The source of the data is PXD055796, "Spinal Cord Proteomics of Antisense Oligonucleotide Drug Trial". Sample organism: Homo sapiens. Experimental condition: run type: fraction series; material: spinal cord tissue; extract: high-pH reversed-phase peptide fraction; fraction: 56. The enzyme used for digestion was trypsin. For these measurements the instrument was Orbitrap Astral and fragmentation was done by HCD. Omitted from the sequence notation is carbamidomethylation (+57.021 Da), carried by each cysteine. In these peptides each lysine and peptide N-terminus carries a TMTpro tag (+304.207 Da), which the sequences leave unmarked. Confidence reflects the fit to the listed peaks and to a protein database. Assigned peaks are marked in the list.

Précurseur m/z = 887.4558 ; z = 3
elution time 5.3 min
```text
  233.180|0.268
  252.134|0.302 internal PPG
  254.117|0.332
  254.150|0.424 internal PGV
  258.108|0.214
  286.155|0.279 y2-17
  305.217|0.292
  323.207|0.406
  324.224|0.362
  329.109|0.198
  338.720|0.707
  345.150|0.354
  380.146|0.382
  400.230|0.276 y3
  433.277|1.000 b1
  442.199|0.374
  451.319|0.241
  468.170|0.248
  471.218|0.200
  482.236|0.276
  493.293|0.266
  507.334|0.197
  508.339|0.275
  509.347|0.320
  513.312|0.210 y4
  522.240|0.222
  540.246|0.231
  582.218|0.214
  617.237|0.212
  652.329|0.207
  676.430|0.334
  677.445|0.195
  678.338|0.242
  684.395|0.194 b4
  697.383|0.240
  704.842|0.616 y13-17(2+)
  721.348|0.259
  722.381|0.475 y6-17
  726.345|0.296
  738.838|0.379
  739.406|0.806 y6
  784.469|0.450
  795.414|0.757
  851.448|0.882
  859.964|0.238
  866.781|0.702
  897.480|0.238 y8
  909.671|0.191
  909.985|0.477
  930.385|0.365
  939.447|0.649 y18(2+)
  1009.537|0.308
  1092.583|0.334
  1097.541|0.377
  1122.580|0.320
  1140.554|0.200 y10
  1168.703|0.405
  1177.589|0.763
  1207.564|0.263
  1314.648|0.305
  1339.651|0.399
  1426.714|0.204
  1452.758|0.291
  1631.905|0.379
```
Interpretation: QPPGVPNGPSSPTNESAPELPQR (fairly confident, 90%)
Molecular formula: C108[13C]7H183N31[15N]2O39 | Error: -2.7 ppm | Matched intensity: 25% | Bond coverage: 8 of 22 | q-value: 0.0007 | Precursor neutral mass: 2659.346 Da | Residues whose order the peaks leave open: P2-G4, P6-T13, N14-E15, S16-A17, P18-E19, P21-R23